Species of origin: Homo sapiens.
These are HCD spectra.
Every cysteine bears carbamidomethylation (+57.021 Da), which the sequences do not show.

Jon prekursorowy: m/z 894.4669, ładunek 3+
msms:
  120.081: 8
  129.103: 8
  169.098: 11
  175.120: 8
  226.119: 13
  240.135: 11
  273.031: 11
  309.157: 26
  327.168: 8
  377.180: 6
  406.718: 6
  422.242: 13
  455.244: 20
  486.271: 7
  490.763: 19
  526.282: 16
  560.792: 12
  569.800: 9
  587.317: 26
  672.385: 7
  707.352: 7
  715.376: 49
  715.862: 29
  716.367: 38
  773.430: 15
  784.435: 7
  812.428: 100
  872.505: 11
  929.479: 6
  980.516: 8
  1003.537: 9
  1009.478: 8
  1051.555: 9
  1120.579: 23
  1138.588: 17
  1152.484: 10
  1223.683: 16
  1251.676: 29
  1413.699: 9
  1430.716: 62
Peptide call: RSLETPQPAASLPDNTMVTHLFQK
Match probability: 0.99
PTMs: none; Theoretical neutral mass: 2680.3643 Da; Matched intensity: 86%; Cleavages seen: 13 of 23; Protein match: Serine/threonine-protein phosphatase 6 regulatory subunit 2 (PPP6R2, O75170); Location: 426-449; Species: Homo sapiens; Residues whose order the peaks leave open: R1-E4, P6-Q7, P13-T16, H20-L21, F22-K24
Explained peaks: 120.081 is imm. F, 129.103 is y1-H2O, 169.098 is internal-PA, 226.119 is internal-PQ, 240.135 is internal-PAA, 309.157 is internal-TPQ-H2O, 327.168 is internal-TPQ, 406.718 is b7²⁺, 422.242 is y3, 455.244 is b8²⁺, 486.271 is b4, 490.763 is b9²⁺, 526.282 is b10²⁺, 560.792 is b11-H2O²⁺, 569.800 is b11²⁺, 587.317 is b5, 672.385 is y5, 707.352 is y12-NH3²⁺, 715.862 is y12²⁺, 716.367 is y12²⁺ M+1, 773.430 is y6, 784.435 is a7, 812.428 is b7, 872.505 is y7, 980.516 is b9, 1003.537 is y8, 1051.555 is b10, 1120.579 is b11-H2O, 1138.588 is b11, 1223.683 is a12, 1251.676 is b12, 1413.699 is y12-NH3, 1430.716 is y12